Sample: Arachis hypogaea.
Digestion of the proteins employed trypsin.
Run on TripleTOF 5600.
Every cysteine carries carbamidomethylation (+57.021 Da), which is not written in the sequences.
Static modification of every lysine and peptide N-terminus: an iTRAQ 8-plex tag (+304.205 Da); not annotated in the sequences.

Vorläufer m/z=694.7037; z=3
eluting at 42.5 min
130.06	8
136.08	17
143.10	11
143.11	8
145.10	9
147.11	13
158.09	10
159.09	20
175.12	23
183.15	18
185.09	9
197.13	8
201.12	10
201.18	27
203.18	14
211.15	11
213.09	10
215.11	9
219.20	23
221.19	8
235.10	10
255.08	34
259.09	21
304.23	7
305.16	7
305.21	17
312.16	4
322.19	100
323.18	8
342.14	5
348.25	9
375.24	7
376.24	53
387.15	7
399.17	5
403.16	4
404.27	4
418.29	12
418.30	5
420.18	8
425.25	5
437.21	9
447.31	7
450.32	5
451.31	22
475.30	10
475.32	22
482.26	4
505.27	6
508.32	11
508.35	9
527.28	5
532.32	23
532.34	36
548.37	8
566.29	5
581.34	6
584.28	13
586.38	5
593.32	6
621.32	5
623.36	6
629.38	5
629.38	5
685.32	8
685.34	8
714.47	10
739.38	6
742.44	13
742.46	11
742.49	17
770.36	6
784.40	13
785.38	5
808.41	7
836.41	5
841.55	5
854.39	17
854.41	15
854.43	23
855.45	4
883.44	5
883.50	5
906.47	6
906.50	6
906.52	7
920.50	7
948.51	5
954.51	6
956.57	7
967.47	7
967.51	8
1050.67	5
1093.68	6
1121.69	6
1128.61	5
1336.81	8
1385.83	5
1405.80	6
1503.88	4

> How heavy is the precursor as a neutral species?
It comes to 2081.089 Da, via (m/z − 1.00728) × 3.

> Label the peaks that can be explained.
  322.19 y2
  376.24 b1
  532.34 b3
  175.12 y1
  475.32 b2
  742.49 b5
  784.40 y6
  584.28 y4
  158.09 y1-NH3
  437.21 y3
  348.25 a1
  420.18 y3-NH3
  685.34 y5
  305.16 y2-NH3
  387.15 int VDGD
  956.57 b7
  954.51 y8
  841.55 b6
  1128.61 b9
  629.38 b4
  482.26 int PIVDG

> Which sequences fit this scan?
AVGPIVDGDAVVTFN[Deamidated]FR (0.99)

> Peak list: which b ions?
b1, b2, b3, b4, b5, b6, b7 and b9.